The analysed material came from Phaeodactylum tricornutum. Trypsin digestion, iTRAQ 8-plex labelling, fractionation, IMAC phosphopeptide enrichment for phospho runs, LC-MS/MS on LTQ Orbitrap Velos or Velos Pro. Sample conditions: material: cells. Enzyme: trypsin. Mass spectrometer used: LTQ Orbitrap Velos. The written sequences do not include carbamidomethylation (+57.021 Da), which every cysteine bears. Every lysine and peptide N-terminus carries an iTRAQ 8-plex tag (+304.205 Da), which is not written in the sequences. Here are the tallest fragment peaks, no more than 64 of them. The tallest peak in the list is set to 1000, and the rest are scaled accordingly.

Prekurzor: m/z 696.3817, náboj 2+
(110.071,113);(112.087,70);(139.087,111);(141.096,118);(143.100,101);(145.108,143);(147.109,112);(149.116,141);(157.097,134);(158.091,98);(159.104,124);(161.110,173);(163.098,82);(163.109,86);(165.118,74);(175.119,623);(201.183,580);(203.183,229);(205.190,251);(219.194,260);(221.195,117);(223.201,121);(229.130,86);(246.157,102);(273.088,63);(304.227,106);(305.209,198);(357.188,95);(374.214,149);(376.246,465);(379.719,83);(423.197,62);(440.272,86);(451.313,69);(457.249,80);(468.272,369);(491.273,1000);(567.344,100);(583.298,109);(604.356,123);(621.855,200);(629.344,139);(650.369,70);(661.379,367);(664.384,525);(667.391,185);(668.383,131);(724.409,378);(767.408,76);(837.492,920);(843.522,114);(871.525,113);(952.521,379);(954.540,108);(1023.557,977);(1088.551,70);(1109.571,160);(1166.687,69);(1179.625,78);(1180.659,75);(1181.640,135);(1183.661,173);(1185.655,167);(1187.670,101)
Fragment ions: y1 175.12, y2 246.16, y3 374.21, b1 376.25, b2 491.27, b3 604.36, b4 661.38, b6 871.53, y1-NH3 158.09, y2-NH3 229.13, y3-NH3 357.19, y4-CH4SO 457.25, y6-CH4SO 667.39, y7-CH4SO 724.41, y8-CH4SO 837.49, y9-CH4SO 952.52, a6 843.52, precursor-CH4SO 2+ 664.38, immonium R-NH3 112.09, whole tag 305.21
Peptide: ADLGPLM[Oxidation]QAR
Certainty: 99%
Explained intensity: 47%
Cleavages seen: 8 of 9
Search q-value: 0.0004